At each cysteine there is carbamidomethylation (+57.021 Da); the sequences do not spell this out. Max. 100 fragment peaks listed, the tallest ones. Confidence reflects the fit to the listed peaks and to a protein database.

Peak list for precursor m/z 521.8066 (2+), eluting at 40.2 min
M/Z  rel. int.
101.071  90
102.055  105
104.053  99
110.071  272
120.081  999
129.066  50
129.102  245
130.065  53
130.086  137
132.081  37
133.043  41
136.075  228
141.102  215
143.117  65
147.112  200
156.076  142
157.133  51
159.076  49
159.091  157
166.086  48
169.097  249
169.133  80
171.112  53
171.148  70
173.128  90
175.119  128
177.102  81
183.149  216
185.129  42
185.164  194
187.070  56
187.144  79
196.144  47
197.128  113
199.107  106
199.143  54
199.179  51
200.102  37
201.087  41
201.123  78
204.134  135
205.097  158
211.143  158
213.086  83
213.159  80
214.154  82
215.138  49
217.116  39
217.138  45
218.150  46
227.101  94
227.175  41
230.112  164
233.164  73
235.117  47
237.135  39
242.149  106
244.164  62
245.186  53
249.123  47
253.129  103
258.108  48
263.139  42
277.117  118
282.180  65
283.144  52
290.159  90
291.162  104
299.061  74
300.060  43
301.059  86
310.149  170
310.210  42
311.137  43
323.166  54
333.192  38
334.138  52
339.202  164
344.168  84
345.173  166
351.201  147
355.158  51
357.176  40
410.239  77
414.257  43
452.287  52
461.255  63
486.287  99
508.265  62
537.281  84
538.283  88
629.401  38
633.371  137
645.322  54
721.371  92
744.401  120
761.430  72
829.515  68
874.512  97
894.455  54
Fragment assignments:
m/z 110.071: imm H
m/z 169.097: b2
m/z 141.102: a2
m/z 310.149: y3
m/z 156.076: y1
m/z 633.371: y6
m/z 744.401: y7-17
m/z 253.129: y2
m/z 486.287: y9(2+)
m/z 874.512: y8
m/z 101.071: imm Q
m/z 410.239: b4
m/z 761.430: y7
m/z 282.180: b3
m/z 235.117: y2-18
Ranking:
1. APLQLPIGPH [0.99]
Elemental formula: C49H79N13O12
Theoretical neutral mass: 1041.5971 Da
Precursor error: +1.5 ppm
Share of listed intensity explained: 20%
Bond coverage: 7 of 9
Order not fixed by the main ion series: L5-I7

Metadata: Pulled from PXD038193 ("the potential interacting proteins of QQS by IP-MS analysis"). Origin (species): Arabidopsis thaliana. Sample details: material: anthers; time: flower stage 12-15; genotype: wild type; extract: anti-FLAG immunoprecipitation. For digestion, trypsin was used. Acquisition details: instrument LTQ, fragmentation HCD.